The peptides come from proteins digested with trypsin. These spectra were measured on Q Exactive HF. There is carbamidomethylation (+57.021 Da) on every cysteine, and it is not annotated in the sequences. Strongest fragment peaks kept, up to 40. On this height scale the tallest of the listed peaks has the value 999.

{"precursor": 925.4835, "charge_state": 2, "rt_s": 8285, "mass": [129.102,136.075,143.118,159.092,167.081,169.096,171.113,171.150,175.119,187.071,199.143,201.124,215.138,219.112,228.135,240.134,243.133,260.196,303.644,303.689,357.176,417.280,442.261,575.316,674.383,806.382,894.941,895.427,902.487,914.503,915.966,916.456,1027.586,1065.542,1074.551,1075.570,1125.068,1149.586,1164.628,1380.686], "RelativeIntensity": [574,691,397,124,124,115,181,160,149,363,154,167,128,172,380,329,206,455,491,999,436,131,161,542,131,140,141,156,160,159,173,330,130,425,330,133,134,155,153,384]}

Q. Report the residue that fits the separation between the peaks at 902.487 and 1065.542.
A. The match is tyrosine (Y): gap 163.055, residue mass 163.063.

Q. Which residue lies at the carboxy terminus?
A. The residue is leucine or isoleucine (L/I).

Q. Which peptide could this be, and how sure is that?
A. GLGELTDVYEVVWEKL
Probability correct: 0.99

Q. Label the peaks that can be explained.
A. 136.075 immonium Y; 143.118 a2+; 159.092 immonium W; 171.113 b2+; 171.150 int VV-CO; 187.071 int GE; 199.143 int VV; 215.138 int LT; 228.135 b3+; 243.133 int EL; 260.196 y2+; 357.176 b4+; 575.316 y4+; 674.383 y5+; 902.487 y7+; 1065.542 y8+; 1164.628 y9+; 1380.686 y11+

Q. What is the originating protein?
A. Phosphoribosylaminoimidazole-succinocarboxamide synthase (purC, Q8DWL6), residues 216 to 231.

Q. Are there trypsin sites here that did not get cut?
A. 1 (after K15).

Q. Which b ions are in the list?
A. b2, b3 and b4.